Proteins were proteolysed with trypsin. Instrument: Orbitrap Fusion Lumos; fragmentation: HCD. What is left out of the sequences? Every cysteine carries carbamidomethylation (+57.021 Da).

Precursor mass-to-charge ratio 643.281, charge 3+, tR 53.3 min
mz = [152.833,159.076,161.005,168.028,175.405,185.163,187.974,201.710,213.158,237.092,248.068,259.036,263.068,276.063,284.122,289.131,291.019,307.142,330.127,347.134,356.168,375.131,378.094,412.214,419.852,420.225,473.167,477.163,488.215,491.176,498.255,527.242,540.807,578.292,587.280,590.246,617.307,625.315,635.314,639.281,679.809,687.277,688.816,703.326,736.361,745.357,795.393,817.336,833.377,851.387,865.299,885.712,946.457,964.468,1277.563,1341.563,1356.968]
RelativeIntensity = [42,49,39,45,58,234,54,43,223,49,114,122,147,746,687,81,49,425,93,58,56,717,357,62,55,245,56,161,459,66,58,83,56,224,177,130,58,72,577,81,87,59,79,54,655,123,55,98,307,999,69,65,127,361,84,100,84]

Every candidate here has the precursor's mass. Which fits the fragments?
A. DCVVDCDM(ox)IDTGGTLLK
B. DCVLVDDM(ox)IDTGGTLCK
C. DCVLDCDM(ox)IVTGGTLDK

The answer is B. Number of matched b and y ions: 2 for A, 13 for B and 3 for C.

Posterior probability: 0.99
Peak annotations:
ion	m/z
y2	307.14
y3	420.23
y5	578.29
y6	635.31
y7	736.36
y8	851.39
y9	964.47
y12	1341.56
b2	276.06
b3	375.13
b4	488.22
b5	587.28
b7	817.34
y2-H2O	289.13
y6-H2O	617.31
y8-H2O	833.38
y9-H2O	946.46
y12-CH4SO	1277.56
a2	248.07
a3	347.13
internal TG	159.08
internal VL-CO	185.16
internal VL	213.16
internal DM(ox)	263.07
internal VDD	330.13
internal DDM(ox)	378.09
internal VDDM(ox)	477.16
internal DDM(ox)I	491.18